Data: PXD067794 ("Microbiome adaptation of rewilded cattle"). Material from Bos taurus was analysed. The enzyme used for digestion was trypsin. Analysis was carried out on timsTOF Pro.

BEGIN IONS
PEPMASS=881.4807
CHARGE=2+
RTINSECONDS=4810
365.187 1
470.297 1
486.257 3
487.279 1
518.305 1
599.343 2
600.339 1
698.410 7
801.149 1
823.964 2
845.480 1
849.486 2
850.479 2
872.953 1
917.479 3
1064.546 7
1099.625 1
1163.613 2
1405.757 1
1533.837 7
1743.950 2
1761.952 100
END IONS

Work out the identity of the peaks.
mz,ion
365.187,y3 +M(+15.99)AK
917.479,y7
1064.546,y8 +F
1163.613,y9 +V
1405.757,y11 +EL
1533.837,y12 +K
823.964,y13(2+) +L
486.257,b4
599.343,b5 +L
698.410,b6 +V
845.480,b7 +F
1099.625,y9-64
849.486,parent-64(2+)
872.953,parent-17(2+)
1761.952,parent
470.297,int(KELV)

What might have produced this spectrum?
1) DLKELVFYYLIM(+15.99)AK, very strong

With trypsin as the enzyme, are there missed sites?
Missed cleavages: 1; C-terminal to K3.

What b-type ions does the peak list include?
b4, b5, b6 and b7.

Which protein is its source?
Alpha-2-macroglobulin (A2M, Q7SIH1), residues 489 to 502.